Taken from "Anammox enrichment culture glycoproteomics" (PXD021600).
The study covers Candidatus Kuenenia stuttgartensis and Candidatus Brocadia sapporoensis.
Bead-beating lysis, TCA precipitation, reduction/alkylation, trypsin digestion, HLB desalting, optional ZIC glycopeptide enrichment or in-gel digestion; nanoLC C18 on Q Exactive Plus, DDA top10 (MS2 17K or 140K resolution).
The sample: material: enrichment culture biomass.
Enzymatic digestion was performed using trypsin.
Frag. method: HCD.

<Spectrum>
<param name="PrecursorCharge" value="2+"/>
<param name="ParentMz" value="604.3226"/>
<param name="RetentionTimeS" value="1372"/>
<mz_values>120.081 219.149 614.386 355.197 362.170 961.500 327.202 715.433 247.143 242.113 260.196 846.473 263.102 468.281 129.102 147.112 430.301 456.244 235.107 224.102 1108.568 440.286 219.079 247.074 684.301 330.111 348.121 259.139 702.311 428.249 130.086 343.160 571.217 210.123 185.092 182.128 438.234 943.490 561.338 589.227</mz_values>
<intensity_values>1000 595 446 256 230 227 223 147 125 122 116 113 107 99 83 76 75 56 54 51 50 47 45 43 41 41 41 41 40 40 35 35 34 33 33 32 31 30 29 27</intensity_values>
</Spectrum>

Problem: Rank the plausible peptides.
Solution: {"VFDMTPSGIIK": "very strong"}

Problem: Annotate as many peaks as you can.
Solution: 120.08 = Imm-F | 219.15 = a2 | 614.39 = y6 | 355.20 = int(PSGI) | 362.17 = b3 | 961.50 = y9 | 715.43 = y7 | 247.14 = b2 | 242.11 = int(PSG) | 260.20 = y2 | 846.47 = y8 | 263.10 = int(FD) | 468.28 = int(PSGII) | 129.10 = y1-H2O | 147.11 = y1 | 430.30 = y4 | 235.11 = int(FD-CO) | 224.10 = int(PSG-H2O) | 1108.57 = y10 | 219.08 = int(DM-CO) | 247.07 = int(DM) | 330.11 = int(DMT-H2O) | 348.12 = int(DMT) | 130.09 = y1-NH3 | 343.16 = int(TPSG) | 185.09 = int(PS) | 943.49 = y9-H2O

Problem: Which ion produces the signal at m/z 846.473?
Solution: At m/z 846.473 the ion is y8, which denotes the last 8 residues (MTPSGIIK), charge 1+.

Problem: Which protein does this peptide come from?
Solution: S-adenosylmethionine synthase (metK_2, A0A2C9CJ81, Kuenenia stuttgartiensis), residues 336 to 346 (shared; other genes: 1).

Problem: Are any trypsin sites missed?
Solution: No missed sites.